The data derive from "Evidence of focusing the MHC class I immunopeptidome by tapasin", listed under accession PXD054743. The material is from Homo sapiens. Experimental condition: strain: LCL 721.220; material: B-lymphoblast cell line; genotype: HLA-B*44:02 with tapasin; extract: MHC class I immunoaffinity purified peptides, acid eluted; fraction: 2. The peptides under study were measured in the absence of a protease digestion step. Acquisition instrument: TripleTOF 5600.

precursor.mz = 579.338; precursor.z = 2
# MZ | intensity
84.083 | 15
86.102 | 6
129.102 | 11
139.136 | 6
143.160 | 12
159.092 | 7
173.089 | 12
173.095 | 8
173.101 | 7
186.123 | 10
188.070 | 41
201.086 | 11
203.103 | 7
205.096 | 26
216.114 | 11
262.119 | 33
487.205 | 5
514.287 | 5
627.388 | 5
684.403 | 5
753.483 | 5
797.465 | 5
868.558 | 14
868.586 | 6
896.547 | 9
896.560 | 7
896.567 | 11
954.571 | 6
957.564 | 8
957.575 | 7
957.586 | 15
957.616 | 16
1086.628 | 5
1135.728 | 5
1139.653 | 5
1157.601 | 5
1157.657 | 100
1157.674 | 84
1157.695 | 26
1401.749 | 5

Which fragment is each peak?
[(205.096, "y1"), (262.119, "y2"), (957.586, "y9"), (1086.628, "y10"), (201.086, "b2"), (627.388, "b6"), (684.403, "b7"), (896.560, "b9"), (173.095, "a2"), (868.558, "a9"), (159.092, "imm W")]

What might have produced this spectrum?
AEGKKLGLVGW
Chance of being right: 99%

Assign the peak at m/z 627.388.
You are looking at b6 at m/z 627.388, which corresponds to the first 6 residues (AEGKKL), charge 1+.